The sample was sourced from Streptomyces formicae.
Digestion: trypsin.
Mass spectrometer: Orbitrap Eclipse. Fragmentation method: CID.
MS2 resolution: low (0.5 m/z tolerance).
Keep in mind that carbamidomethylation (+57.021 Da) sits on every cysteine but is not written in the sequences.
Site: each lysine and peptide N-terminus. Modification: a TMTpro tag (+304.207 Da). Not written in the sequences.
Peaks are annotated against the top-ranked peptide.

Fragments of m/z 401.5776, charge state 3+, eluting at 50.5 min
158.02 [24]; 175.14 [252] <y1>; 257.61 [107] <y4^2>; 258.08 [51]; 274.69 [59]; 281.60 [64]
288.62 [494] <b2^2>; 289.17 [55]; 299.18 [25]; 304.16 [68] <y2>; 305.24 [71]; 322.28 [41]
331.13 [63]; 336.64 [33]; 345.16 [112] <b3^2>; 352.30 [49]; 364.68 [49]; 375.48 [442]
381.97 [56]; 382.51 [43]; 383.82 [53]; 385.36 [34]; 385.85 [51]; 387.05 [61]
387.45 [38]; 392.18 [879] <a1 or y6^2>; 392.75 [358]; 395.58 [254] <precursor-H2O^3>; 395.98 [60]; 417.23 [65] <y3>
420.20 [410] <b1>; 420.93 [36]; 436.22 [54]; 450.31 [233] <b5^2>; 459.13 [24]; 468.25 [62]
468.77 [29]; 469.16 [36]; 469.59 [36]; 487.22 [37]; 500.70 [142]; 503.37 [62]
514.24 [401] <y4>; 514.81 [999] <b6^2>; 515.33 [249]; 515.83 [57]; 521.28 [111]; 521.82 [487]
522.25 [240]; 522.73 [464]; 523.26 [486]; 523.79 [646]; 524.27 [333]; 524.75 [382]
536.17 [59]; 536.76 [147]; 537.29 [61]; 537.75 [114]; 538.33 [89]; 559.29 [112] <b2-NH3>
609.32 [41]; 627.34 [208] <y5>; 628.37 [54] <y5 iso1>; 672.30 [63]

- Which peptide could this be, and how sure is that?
  DRLPLER (confidence 99%)

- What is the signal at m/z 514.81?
  The peak at m/z 514.81 is b6^2: the first 6 residues (DRLPLE), charge 2+.

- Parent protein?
  Transcriptional regulator, TetR family (KY5_7514, A0A291QLU7), residues 150 to 156.

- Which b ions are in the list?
  b1, b2, b3, b5 and b6.